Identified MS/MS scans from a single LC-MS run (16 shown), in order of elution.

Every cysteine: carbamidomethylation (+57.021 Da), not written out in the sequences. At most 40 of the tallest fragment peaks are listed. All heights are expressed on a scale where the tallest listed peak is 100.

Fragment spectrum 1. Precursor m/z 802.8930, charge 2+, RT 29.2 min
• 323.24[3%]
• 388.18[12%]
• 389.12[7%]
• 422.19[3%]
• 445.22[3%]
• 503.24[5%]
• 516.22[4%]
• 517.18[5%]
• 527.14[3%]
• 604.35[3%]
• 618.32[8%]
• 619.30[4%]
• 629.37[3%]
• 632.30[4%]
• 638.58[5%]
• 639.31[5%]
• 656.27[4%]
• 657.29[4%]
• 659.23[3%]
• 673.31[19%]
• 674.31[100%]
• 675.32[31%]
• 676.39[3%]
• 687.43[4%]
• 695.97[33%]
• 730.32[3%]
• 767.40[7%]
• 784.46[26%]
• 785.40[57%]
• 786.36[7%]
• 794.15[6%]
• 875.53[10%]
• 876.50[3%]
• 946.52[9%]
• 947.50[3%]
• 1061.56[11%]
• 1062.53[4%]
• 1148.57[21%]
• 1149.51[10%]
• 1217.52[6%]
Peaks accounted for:
- y4, 388.18
- y5, 503.24
- y6, 604.35
- y9, 875.53
- y10, 946.52
- y11, 1061.56
- y12, 1148.57
- y14^2, 695.97
- b6, 659.23
- b7, 730.32
- b12, 1217.52
- b14^2, 673.31
- b5-NH3, 527.14
- b8-NH3, 784.46
- a5, 516.22
- y9 13C, 876.50
- y10 13C, 947.50
- y11 13C, 1062.53
- y12 13C, 1149.51
First choice: VDNKSDAAEATN(deam)GAIK (98%)
Neutral mass: 1603.771 Da

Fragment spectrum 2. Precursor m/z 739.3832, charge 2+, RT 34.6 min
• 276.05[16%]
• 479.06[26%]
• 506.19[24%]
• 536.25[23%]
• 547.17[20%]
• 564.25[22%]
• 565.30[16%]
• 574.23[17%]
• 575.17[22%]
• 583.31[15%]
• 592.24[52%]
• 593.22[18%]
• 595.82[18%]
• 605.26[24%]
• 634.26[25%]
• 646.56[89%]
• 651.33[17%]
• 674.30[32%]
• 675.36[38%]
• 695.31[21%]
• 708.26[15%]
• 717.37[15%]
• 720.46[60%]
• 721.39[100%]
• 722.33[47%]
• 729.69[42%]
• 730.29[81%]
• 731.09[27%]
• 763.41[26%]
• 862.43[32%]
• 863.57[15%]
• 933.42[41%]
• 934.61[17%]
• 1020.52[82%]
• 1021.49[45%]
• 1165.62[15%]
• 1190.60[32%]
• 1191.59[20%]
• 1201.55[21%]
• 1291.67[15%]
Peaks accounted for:
- y2, 276.05
- y4, 506.19
- y5, 634.26
- y6, 763.41
- y7, 862.43
- y8, 933.42
- y9, 1020.52
- y11, 1190.60
- y11^2, 595.82
- y12, 1291.67
- y12^2, 646.56
- b12, 1201.55
- p-H2O^2, 729.69
- y7 13C, 863.57
- y8 13C, 934.61
- y9 13C, 1021.49
- y11 13C, 1191.59
First choice: NATGLSAVEKTEEK isolated at M+1 (99%)
Neutral mass: 1476.752 Da (M+1 peak)

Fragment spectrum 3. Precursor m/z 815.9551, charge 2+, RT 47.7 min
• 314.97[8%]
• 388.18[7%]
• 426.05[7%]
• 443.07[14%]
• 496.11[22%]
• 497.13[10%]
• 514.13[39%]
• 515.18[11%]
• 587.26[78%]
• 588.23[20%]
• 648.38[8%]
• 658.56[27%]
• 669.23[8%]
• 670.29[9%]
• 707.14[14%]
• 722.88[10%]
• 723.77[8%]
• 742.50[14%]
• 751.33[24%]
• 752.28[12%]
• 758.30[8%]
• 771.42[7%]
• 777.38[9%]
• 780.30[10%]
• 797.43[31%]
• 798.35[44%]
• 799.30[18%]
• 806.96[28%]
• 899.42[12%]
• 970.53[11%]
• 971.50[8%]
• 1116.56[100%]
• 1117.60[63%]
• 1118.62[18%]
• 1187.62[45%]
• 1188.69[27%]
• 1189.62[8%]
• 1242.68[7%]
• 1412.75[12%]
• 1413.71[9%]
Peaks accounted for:
- y4, 388.18
- y6, 648.38
- y7, 777.38
- y10, 1116.56
- y11, 1187.62
- y12^2, 658.56
- y13^2, 722.88
- y14^2, 780.30
- b3, 314.97
- b4, 443.07
- b5, 514.13
- b11, 1242.68
- b13, 1412.75
- b14^2, 742.50
- b4-NH3, 426.05
- b5-H2O, 496.11
- b7-H2O or b13^2, 707.14
- b5 13C, 515.18
- y10 13C, 1117.60
- y11 13C, 1188.69
- b13 13C, 1413.71
First choice: ANEKAPNKELFGIAK isolated at M+1 (99%)
Neutral mass: 1629.896 Da (M+1 peak)

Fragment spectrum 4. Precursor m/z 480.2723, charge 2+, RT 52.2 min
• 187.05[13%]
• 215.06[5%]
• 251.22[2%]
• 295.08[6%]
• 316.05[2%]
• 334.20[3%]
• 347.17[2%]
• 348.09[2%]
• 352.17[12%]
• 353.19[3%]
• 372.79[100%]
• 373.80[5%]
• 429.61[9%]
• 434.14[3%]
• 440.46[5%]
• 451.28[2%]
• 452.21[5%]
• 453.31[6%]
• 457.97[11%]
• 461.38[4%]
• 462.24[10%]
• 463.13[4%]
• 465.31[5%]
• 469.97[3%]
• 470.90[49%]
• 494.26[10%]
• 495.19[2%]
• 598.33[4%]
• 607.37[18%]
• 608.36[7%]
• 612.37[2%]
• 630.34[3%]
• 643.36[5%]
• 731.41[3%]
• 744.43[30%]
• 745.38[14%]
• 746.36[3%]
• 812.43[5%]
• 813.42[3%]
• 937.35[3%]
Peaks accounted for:
- y3, 347.17
- y4, 494.26
- y5, 607.37
- y6, 744.43
- y6^2, 372.79
- y7^2, 429.61
- b2, 215.06
- b3, 352.17
- b4, 465.31
- b5, 612.37
- b7, 812.43
- b3-H2O, 334.20
- a2, 187.05
- p-H2O^2, 470.90
- b3 13C, 353.19
- y4 13C, 495.19
- y5 13C, 608.36
- y6 13C, 745.38
- b7 13C, 813.42
First choice: TLHIFAEK isolated at M+1 (99%)
Neutral mass: 958.530 Da (M+1 peak)

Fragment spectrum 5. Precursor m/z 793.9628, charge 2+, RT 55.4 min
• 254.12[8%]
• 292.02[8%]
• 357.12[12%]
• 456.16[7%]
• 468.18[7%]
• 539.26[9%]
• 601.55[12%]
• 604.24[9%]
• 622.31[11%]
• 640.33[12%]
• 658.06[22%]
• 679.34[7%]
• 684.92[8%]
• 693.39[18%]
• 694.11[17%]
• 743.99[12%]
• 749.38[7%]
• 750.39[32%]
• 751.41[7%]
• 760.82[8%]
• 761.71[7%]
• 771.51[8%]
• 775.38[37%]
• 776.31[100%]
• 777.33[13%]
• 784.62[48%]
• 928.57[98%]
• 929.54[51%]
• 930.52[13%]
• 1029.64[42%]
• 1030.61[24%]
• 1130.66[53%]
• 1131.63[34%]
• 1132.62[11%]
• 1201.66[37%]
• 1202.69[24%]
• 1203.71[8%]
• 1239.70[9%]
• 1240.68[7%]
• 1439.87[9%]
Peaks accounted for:
- y5, 604.24
- y8, 928.57
- y9, 1029.64
- y10, 1130.66
- y11, 1201.66
- y11^2, 601.55
- y12^2, 658.06
- y13^2, 693.39
- y14^2, 743.99
- b5, 456.16
- b12, 1239.70
- b14, 1439.87
- b3-H2O, 254.12
- b6-H2O, 539.26
- b7-H2O, 640.33
- a4, 357.12
- p-H2O^2, 784.62
- y8 13C, 929.54
- y9 13C, 1030.61
- y10 13C, 1131.63
- y11 13C, 1202.69
- b12 13C, 1240.68
First choice: VTALATTPINKESLK isolated at M+1 (99%)
Neutral mass: 1585.911 Da (M+1 peak)

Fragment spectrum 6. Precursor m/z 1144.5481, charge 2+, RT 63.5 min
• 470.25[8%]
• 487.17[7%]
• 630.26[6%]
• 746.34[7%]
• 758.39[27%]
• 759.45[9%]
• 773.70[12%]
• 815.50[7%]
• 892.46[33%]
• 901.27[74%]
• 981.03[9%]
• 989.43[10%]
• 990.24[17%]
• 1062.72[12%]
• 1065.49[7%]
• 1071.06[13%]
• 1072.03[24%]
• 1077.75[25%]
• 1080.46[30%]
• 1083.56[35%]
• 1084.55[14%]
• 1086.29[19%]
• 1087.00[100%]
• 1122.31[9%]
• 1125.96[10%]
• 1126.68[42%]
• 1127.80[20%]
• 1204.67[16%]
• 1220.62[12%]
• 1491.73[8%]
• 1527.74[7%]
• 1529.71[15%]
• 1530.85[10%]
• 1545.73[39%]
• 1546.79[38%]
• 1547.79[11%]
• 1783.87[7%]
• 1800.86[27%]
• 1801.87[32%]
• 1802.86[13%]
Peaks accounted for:
- y5, 758.39
- y8, 1083.56
- y9, 1220.62
- y12, 1545.73
- y12^2, 773.70
- y15, 1800.86
- y15^2, 901.27
- y19^2, 1087.00
- b5, 487.17
- b12, 1204.67
- b15, 1529.71
- b18^2, 989.43
- b19^2, 1071.06
- y8-H2O, 1065.49
- y12-H2O, 1527.74
- y15-NH3, 1783.87
- y19-H2O^2, 1077.75
- b5-NH3, 470.25
- y5 13C, 759.45
- y8 13C, 1084.55
- b15 13C, 1530.85
- y12 13C, 1546.79
- y15 13C, 1801.87
First choice: DGTNVPGTPPMHPLDRYEYK isolated at M+1 (90%)
Neutral mass: 2287.082 Da (M+1 peak)

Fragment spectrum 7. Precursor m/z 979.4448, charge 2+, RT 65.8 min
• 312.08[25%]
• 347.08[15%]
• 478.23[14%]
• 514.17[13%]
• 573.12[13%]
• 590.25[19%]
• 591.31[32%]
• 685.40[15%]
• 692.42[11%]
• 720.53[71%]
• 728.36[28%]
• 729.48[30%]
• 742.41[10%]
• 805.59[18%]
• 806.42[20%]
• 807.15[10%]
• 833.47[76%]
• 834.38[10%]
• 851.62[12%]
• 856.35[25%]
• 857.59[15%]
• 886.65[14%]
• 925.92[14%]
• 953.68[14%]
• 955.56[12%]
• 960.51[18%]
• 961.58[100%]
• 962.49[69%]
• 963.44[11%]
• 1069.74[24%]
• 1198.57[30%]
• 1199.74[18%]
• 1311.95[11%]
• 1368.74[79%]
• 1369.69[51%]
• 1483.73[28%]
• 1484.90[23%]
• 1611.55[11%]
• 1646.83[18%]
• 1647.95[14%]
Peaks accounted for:
- y2, 312.08
- y4, 514.17
- y6, 728.36
- y7, 856.35
- y8, 955.56
- y8^2, 478.23
- y9, 1069.74
- y10, 1198.57
- y12, 1368.74
- y13, 1483.73
- y15^2, 806.42
- y16^2, 886.65
- b2, 347.08
- b5, 590.25
- b15, 1646.83
- b5-NH3, 573.12
- y13^2 or b7-H2O, 742.41
- y10 13C, 1199.74
- y12 13C, 1369.69
- y13 13C, 1484.90
- b15 13C, 1647.95
First choice: WCGAN(deam)GIENVQTLSDHR (98%)
Neutral mass: 1956.875 Da

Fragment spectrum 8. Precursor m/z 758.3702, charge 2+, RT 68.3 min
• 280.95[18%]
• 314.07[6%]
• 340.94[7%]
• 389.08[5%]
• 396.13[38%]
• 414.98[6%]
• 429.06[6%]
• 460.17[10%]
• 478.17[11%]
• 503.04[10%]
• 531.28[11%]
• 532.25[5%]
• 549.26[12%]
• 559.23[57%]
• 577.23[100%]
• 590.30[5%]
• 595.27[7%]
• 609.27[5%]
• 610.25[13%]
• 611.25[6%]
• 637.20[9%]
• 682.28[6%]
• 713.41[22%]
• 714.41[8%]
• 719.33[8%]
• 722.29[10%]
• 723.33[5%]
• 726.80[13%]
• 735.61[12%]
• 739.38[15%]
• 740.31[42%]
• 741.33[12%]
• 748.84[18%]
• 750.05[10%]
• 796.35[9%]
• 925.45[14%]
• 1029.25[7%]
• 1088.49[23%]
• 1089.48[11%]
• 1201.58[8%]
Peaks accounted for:
- y5, 595.27
- y6, 682.28
- y7, 796.35
- y8, 925.45
- y9, 1088.49
- y10, 1201.58
- y12^2, 722.29
- b3, 314.07
- b5, 590.30
- b6, 719.33
- y5-H2O, 577.23
- y12-H2O^2, 713.41
- p-H2O^2, 748.84
- y9 13C, 1089.48
First choice: ALEIYENSGYEVK isolated at M+1 (90%)
Neutral mass: 1514.726 Da (M+1 peak)

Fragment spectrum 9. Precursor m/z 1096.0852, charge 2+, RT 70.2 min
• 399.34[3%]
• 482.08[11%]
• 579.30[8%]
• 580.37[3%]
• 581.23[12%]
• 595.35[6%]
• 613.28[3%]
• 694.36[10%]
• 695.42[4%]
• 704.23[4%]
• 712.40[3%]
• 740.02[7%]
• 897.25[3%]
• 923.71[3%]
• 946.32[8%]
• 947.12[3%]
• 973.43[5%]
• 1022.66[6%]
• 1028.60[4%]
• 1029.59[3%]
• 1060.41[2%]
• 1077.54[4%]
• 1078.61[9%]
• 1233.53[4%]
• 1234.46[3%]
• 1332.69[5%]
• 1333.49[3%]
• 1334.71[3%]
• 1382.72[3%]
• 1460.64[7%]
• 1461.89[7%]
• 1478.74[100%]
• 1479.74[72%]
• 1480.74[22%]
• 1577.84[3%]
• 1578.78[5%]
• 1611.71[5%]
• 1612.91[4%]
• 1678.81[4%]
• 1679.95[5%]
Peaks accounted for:
- y4, 482.08
- y5, 579.30
- y9, 1028.60
- y13, 1478.74
- y13^2, 740.02
- y14, 1577.84
- y15, 1678.81
- b4, 399.34
- b6, 613.28
- b7, 712.40
- b12, 1233.53
- b15, 1611.71
- y13-H2O, 1460.64
- b6-H2O, 595.35
- b7-H2O, 694.36
- y5 13C, 580.37
- b7-H2O 13C, 695.42
- b12 13C, 1234.46
- y13 13C, 1479.74
- y15 13C, 1679.95
First choice: ALDVITVPHTDAYSQPHVVK isolated at M+1 (99%)
Neutral mass: 2190.156 Da (M+1 peak)

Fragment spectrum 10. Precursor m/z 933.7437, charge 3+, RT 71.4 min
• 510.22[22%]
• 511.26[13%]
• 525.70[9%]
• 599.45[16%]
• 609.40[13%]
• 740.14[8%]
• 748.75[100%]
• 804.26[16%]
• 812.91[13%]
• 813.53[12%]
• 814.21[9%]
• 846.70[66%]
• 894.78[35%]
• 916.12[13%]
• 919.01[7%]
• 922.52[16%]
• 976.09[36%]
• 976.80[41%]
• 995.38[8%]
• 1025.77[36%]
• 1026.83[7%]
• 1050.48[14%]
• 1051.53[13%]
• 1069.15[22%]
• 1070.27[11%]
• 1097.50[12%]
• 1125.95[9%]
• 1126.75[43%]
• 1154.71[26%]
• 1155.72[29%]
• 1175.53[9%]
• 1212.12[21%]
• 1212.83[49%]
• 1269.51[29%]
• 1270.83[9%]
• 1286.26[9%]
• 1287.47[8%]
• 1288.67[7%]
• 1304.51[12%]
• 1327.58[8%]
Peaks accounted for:
- y4, 510.22
- y5, 609.40
- y10, 1050.48
- y10^2, 525.70
- y11^2, 599.45
- y14^2, 748.75
- y15^2, 812.91
- y17^2, 976.09
- y18^2, 1025.77
- y19^2, 1069.15
- y20^2, 1097.50
- y21^2, 1125.95
- y22^2, 1154.71
- y23^2, 1212.12
- y24^2, 1269.51
- y24^3, 846.70
- b11, 1175.53
- b12, 1304.51
- y14-NH3^2, 740.14
- b10-NH3, 995.38
- y16^2 or b17-H2O^2, 894.78
First choice: FDNN(deam)GGGSVYYEPNSFGGPTEVPEHK (90%)
Neutral mass: 2798.209 Da

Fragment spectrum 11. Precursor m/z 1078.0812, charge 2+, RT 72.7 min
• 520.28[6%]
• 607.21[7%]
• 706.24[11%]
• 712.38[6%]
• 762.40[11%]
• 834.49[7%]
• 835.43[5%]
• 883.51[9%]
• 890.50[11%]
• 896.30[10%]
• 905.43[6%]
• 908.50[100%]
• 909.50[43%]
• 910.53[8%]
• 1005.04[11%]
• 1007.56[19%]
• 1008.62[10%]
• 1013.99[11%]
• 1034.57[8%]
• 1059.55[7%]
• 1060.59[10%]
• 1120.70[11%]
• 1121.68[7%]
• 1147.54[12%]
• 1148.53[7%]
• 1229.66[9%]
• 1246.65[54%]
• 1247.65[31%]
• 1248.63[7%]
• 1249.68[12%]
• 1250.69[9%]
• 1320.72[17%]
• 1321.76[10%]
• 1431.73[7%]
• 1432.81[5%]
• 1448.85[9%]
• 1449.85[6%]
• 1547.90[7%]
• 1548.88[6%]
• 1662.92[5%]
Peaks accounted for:
- y6, 712.38
- y8, 908.50
- y9, 1007.56
- y10, 1120.70
- y11, 1249.68
- y12, 1320.72
- y13, 1448.85
- y14, 1547.90
- y15, 1662.92
- y16^2, 896.30
- b5, 607.21
- b6, 706.24
- b7, 834.49
- b8, 905.43
- b9, 1034.57
- b10, 1147.54
- b11, 1246.65
- b16^2, 883.51
- y8-H2O, 890.50
- y13-NH3, 1431.73
- b11-NH3, 1229.66
- b7 13C, 835.43
- y8 13C, 909.50
- y9 13C, 1008.62
- y10 13C, 1121.68
- b10 13C, 1148.53
- b11 13C, 1247.65
- y11 13C, 1250.69
- y12 13C, 1321.76
- y13-NH3 13C, 1432.81
- y13 13C, 1449.85
- y14 13C, 1548.88
First choice: AYEKDVQAELVPVSHVIEK isolated at M+1 (99%)
Neutral mass: 2154.148 Da (M+1 peak)

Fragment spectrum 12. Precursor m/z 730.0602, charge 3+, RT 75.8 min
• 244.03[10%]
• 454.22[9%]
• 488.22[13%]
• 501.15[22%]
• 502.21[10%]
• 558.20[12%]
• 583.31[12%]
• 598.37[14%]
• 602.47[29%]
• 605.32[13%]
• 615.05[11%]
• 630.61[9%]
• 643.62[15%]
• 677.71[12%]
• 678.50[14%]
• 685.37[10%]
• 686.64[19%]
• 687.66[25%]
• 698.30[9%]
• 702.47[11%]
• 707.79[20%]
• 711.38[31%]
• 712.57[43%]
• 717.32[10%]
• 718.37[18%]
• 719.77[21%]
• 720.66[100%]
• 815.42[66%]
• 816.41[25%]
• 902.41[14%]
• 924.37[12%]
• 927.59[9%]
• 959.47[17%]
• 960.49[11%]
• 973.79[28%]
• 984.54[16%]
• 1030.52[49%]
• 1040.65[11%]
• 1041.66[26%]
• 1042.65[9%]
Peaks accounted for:
- y5, 605.32
- y6, 718.37
- y7, 815.42
- y8, 902.41
- y9, 959.47
- y11^2, 602.47
- y17^2, 924.37
- y18^2, 973.79
- y19^2, 1030.52
- b6, 685.37
- b8, 927.59
- b9, 984.54
- b11^2, 615.05
- y4-H2O, 488.22
- y7 13C, 816.41
- y9 13C, 960.49
First choice: KLVTKDELGPFGSPIVDSER isolated at M+1 (99%)
Neutral mass: 2187.159 Da (M+1 peak)

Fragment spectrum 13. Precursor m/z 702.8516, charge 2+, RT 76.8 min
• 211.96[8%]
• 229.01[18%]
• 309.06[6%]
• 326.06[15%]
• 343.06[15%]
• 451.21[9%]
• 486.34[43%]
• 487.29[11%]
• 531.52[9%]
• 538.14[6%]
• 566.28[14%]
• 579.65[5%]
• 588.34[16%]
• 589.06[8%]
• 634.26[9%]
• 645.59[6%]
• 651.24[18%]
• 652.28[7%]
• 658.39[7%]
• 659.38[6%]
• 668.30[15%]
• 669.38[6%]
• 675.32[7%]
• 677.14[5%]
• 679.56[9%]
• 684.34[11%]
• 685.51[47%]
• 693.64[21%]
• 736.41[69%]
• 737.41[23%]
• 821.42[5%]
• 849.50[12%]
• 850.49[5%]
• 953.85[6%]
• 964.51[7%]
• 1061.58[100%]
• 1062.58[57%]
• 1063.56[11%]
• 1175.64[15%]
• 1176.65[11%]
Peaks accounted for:
- y3, 451.21
- y4, 566.28
- y5, 679.56
- y6, 736.41
- y7, 849.50
- y8, 964.51
- y9, 1061.58
- y9^2, 531.52
- y10, 1175.64
- y10^2, 588.34
- y11^2, 645.59
- b2, 229.01
- b3, 343.06
- b6, 668.30
- b2-NH3, 211.96
- b3-NH3, 326.06
- b5-NH3, 538.14
- b6-NH3, 651.24
- b8-NH3, 821.42
- p-H2O^2, 693.64
- b6-NH3 13C, 652.28
- b6 13C, 669.38
- y6 13C, 737.41
- y7 13C, 850.49
- y9 13C, 1062.58
- y10 13C, 1176.65
First choice: NNNPDIGLDYIR isolated at M+1 (99%)
Neutral mass: 1403.689 Da (M+1 peak)

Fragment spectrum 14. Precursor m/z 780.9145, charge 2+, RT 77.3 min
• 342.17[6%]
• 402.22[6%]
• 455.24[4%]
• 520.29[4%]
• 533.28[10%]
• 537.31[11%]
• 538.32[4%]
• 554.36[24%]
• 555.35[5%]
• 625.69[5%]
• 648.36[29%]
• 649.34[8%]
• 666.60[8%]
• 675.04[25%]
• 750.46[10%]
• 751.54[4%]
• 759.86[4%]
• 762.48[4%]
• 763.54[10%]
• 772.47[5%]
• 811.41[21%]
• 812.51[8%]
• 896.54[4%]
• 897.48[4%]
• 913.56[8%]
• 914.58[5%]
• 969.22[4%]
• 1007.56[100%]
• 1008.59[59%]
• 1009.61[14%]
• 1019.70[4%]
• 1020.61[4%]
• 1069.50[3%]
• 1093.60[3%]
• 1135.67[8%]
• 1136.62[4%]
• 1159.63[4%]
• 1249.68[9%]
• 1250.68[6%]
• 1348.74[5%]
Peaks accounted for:
- y3, 402.22
- y4, 533.28
- y5, 648.36
- y6, 811.41
- y8, 1007.56
- y9, 1135.67
- y10, 1249.68
- y11, 1348.74
- y11^2, 675.04
- b5, 554.36
- b7, 750.46
- b8, 913.56
- b10, 1159.63
- b5-NH3, 537.31
- b8-NH3, 896.54
- b5-NH3 13C, 538.32
- b5 13C, 555.35
- y5 13C, 649.34
- b7 13C, 751.54
- y6 13C, 812.51
- b8 13C, 914.58
- y8 13C, 1008.59
- y9 13C, 1136.62
- y10 13C, 1250.68
First choice: IVVNQPVYN(deam)MLNR (98%)
Neutral mass: 1559.814 Da

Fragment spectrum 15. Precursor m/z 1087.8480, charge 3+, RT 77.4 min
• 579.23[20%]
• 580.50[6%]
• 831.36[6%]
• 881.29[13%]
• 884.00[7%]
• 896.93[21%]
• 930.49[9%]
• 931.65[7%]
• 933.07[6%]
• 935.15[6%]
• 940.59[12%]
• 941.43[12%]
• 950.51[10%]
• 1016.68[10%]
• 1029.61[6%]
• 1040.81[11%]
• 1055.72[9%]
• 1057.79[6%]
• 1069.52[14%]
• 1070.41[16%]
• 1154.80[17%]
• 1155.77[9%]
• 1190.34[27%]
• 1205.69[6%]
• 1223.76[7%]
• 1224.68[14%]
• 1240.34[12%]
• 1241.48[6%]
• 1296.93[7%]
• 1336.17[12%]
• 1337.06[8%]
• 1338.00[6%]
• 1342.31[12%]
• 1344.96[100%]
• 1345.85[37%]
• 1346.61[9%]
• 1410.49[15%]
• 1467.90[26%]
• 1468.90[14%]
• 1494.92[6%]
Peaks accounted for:
- y5, 579.23
- y7, 831.36
- y8, 930.49
- y9, 1029.61
- y11, 1223.76
- y16^2, 884.00
- y17^2, 941.43
- y20^2, 1154.80
- y21^2, 1190.34
- y24^2, 1344.96
- y24^3, 896.93
- y25^2, 1410.49
- y25^3, 940.59
- y26^2, 1467.90
- y27^3, 1016.68
- b14, 1494.92
- y10-NH3, 1069.52
- y11-H2O, 1205.69
First choice: AAALDMPIVAHCEDNTLTNHGVVHDGEFAR isolated at M+1 (90%)
Neutral mass: 3260.522 Da (M+1 peak)

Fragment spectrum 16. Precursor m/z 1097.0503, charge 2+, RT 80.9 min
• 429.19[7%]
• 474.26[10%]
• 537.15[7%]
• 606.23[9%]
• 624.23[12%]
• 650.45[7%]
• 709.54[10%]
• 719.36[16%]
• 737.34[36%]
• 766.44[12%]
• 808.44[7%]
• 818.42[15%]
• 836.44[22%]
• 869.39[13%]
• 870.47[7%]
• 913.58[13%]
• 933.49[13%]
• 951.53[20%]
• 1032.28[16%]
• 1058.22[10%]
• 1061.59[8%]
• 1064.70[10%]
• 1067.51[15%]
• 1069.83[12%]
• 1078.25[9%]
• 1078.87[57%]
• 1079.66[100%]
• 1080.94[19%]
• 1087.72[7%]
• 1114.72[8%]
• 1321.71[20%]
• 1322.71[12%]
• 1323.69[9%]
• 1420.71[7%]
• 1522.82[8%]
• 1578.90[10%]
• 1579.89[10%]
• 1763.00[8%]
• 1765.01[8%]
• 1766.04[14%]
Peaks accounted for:
- y7, 869.39
- y9, 1079.66
- y11, 1321.71
- y12, 1420.71
- y14, 1578.90
- y15, 1765.01
- b11^2, 606.23
- b14-NH3, 1522.82
- p-H2O^2, 1087.72
- y7 13C, 870.47
- y11 13C, 1322.71
- y14 13C, 1579.89
First choice: AKIDWGTVNQPISEETFEK isolated at M+1 (90%)
Neutral mass: 2192.086 Da (M+1 peak)

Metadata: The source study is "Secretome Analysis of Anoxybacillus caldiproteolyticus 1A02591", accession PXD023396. Organism of origin: Thermaerobacillus caldiproteolyticus. Secreted proteases of a thermophilic deep-sea hydrothermal vent bacterium were surveyed to understand its role in organic nitrogen degradation. The strain was grown in casein medium and the culture supernatant proteome was analysed in a single run. Sample conditions: strain: 1A02591; material: culture supernatant (secretome); medium: casein medium (0.3% casein, 0.2% yeast extract, artificial seawater, pH 7.5); time: 12 h growth at 55°C; extract: TCA/acetone precipitated proteins, trypsin digest; genome: JAEILW000000000. Digestion: trypsin. MS/MS on LTQ Orbitrap Elite, fragmentation by CID. Fragment tolerance: 0.5 m/z.